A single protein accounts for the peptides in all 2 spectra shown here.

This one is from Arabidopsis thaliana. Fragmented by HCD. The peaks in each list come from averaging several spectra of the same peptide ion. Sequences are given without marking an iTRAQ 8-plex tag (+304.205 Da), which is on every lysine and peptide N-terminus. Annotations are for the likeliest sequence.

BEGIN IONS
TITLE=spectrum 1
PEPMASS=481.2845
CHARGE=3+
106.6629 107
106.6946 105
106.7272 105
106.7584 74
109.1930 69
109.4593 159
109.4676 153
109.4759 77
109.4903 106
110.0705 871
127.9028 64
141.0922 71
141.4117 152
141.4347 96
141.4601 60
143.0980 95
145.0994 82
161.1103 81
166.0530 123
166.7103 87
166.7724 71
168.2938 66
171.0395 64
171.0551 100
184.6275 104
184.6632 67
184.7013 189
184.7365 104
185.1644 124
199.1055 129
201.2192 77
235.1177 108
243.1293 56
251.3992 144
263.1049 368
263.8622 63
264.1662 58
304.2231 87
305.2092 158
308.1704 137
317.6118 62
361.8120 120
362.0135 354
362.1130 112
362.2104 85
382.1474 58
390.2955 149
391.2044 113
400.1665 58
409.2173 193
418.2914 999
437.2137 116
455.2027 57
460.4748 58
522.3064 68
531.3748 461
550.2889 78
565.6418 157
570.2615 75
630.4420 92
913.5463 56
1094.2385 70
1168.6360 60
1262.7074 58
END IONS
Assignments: 166.05: y_1 | 263.10: y_2 | 400.17: y_3 | 570.26: y_5 | 418.29: b_1 | 531.37: b_2 | 630.44: b_3 | 199.11: y_2-CH4SO | 382.15: y_3-H2O | 390.30: a_1 | 308.17: internal GLH | 437.21: internal EGLH | 110.07: H immonium | 305.21: intact tag
Candidates:
#1 ILVIEGLHPM(ox) (confidence 99%)

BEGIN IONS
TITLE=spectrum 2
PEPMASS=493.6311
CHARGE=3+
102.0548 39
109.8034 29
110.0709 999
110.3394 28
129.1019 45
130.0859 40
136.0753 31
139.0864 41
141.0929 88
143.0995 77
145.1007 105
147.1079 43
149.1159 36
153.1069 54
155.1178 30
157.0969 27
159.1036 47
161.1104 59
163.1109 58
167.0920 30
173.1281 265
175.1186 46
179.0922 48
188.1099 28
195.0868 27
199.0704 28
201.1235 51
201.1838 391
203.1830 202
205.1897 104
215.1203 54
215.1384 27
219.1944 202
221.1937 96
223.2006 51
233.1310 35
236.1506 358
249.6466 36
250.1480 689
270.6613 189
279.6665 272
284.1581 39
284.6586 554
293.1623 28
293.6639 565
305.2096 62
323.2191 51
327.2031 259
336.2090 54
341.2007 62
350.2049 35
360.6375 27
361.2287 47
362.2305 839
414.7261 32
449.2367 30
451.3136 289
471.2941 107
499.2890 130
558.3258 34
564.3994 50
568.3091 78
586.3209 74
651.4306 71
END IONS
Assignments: 451.31: y_1 | 564.40: y_2 | 651.43: y_3 | 362.23: b_1 | 499.29: b_2 | 250.15: b_2++ | 586.32: b_3 | 293.66: b_3++ | 350.20: b_4++ | 414.73: b_5++ | 568.31: b_3-H2O | 284.66: b_3-H2O++ | 341.20: b_4-H2O++ | 449.24: b_6-H2O++ | 471.29: a_2 | 558.33: a_3 | 173.13: internal SL-CO | 201.12: internal SL | 102.05: E immonium | 110.07: H immonium | 305.21: intact tag
Candidates:
#1 GHSLESIK (confidence 99%)

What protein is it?
Phosphoribulokinase, chloroplastic (At1g32060, P25697).

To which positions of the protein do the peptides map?
ILVIEGLHPM (166-175), GHSLESIK (210-217).

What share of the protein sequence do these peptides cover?
Sequence coverage is 5% (18 of 395 residues).